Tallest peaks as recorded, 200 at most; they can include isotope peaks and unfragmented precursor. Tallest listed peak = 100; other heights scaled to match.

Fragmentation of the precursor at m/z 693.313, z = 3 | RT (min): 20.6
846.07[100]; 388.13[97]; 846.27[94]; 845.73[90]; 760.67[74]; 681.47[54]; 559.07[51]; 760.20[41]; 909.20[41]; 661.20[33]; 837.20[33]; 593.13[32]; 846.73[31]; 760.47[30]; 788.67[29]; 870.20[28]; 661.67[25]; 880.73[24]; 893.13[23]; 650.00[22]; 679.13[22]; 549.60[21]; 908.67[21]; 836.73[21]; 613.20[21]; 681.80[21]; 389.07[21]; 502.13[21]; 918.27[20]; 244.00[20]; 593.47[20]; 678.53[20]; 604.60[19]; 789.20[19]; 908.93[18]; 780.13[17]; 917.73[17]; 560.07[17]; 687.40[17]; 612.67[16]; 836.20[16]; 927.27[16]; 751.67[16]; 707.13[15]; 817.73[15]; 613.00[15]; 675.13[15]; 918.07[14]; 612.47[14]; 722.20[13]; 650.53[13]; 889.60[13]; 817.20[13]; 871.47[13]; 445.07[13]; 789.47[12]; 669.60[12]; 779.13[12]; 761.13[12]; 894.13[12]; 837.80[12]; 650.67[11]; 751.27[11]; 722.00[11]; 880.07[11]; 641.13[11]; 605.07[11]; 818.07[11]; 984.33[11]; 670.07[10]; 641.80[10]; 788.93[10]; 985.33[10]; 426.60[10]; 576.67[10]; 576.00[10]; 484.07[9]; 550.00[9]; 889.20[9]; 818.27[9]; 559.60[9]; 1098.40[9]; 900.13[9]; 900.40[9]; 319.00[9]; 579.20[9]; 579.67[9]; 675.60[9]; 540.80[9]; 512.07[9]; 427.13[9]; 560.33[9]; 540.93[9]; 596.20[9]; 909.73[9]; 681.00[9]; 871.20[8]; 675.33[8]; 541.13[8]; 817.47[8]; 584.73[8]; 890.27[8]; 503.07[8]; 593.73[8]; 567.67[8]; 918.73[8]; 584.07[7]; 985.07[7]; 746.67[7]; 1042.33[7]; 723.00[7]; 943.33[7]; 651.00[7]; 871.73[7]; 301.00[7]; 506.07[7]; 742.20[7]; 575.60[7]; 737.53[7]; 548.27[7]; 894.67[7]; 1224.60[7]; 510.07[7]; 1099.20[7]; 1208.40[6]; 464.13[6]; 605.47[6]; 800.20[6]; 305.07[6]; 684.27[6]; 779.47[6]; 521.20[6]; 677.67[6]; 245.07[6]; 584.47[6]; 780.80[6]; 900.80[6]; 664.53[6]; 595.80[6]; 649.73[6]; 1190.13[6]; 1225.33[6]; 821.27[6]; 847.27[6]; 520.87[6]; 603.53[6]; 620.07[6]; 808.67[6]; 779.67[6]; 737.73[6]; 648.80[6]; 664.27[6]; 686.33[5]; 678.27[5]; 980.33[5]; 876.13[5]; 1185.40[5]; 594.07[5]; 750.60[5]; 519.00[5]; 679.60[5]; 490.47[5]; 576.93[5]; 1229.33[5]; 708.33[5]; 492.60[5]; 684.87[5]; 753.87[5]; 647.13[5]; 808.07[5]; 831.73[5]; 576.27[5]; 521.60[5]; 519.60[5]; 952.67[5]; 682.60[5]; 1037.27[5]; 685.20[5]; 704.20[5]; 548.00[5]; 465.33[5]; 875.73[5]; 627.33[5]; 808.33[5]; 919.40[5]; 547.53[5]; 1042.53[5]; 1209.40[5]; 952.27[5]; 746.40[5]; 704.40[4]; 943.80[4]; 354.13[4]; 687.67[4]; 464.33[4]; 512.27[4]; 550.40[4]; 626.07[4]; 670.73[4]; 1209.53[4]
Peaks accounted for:
y3 +GSR	319.00
y4 +S(-h2o)	388.13
y5 +G	445.07
y6 +G	502.13
y7 +G	559.07
y8 +Y	722.20
y9 +G	779.13
y10 +G	836.20
y11 +G	893.13
y12 +S	980.33
y13 +G	1037.27
y15^2 +GG	576.00
y16 +G	1208.40
y16^2	604.60
b3 +(tmtpro)-GGS	506.07
b6 +GGS	707.13
b7 +Y	870.20
b8 +G	927.27
b9 +G	984.33
b11 +GG	1098.40
b11^2	549.60
b12 +S	1185.40
b12^2	593.13
b16^2	760.67
b17^2 +G	788.67
b18^2 +G	817.20
b19^2 +G	846.07
b21^2 +S(-h2o)G	908.93
precursor-H2O^3	687.40
y4 iso1	389.07
y6 iso1	503.07
b7 iso1	871.20
y11 iso1	894.13
b11 iso1	1099.20
y16 iso1	1209.40
Sequence: (tmtpro)-GGSGGSYGGGGSGGGYGGGS(-h2o)GSR
Match probability: 55%
Close rivals: (tmtpro)-GGSGGSYGGGGSGGGYGGGSGS(-h2o)R, probability 30%
Positional isomers that this scan does not fully resolve.
Source protein: Keratin, type I cytoskeletal 9 (KRT9, P35527) | Position in protein: 491-513 | Organism: Homo sapiens

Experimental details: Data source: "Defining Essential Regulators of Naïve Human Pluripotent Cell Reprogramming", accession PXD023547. organism=Homo sapiens. Sample conditions: material: pluripotent stem cell chromatin; extract: anti-PCGF3+5 chromatin immunoprecipitation (RIME). The digestion used trypsin. Mass spectrometer: Orbitrap Fusion Lumos. Fragmentation method: CID. Fragment m/z values are accurate only to about 0.5.